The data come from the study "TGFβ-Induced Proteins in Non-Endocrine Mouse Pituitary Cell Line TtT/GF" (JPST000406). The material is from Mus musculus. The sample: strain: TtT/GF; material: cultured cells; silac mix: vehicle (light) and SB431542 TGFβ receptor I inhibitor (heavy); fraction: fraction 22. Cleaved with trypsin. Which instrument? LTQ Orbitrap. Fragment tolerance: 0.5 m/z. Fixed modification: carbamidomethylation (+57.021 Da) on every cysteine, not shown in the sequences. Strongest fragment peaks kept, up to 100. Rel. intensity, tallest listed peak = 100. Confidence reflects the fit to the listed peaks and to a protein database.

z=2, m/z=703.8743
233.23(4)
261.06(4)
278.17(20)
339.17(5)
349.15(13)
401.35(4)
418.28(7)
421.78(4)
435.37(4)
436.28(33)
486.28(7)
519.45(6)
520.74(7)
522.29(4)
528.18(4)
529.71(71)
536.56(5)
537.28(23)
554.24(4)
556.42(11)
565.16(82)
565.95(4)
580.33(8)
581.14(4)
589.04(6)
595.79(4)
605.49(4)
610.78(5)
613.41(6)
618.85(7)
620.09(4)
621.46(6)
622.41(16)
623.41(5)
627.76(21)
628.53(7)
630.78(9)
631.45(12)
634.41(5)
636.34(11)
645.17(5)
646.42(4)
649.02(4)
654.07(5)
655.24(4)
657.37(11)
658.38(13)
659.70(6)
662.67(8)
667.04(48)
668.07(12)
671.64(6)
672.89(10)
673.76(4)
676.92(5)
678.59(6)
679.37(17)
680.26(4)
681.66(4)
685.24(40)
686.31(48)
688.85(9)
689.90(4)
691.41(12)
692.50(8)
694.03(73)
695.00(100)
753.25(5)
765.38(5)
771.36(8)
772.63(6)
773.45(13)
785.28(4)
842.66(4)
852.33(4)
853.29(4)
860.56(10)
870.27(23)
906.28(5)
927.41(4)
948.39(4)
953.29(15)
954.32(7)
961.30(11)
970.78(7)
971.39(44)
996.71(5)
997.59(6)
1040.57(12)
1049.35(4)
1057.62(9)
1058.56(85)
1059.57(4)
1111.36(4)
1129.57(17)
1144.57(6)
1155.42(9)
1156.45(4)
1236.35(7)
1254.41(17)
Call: YNAPTSHVTPSVK[+6.0201] 99%
Mods: a heavy SILAC label on K13
Molecular formula: C56[13C]6H97N17O20
Theoretical neutral mass: 1405.7297 Da
Mass error: +3.1 ppm
Explained intensity: 50%
Cleavages seen: 11 of 12
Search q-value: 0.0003
From protein: C-Jun-amino-terminal kinase-interacting protein 4 (Spag9, Q58A65)
Protein positions: 578-590
Organism: Mus musculus
Neutral mass: 1405.734 Da
Residues whose order the peaks leave open: P4-T5
Fragment annotation: 339.17: y3, 436.28: y4, 537.28: y5, 636.34: y6, 773.45: y7, 860.56: y8, 1058.56: y10, 529.71: y10²⁺, 1129.57: y11, 565.16: y11²⁺, 622.41: y12²⁺, 278.17: b2, 349.15: b3, 771.36: b7, 870.27: b8, 971.39: b9, 1155.42: b11, 627.76: b12²⁺, 1040.57: y10-H2O, 556.42: y11-H2O²⁺, 261.06: b2-NH3, 753.25: b7-H2O, 852.33: b8-H2O, 853.29: b8-NH3, 695.00: p-H2O²⁺, 1059.57: y10 M+1, 1156.45: b11 M+1